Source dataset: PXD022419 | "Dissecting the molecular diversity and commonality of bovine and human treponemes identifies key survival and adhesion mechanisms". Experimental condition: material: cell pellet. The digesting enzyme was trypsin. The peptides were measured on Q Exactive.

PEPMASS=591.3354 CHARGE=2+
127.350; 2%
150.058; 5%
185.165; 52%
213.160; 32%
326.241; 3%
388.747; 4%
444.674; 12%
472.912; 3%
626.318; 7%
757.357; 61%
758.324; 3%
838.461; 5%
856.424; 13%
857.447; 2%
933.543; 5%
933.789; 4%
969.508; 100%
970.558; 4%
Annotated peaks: 150.058 [y1], 185.165 [a2], 213.160 [b2], 326.241 [b3], 757.357 [y6], 856.424 [y7], 933.543 [b8], 969.508 [y8]
Peptide: LVLVPFLEVM plus a sodium ion in place of a proton (+21.982 Da), site not determined
ID confidence: 0.90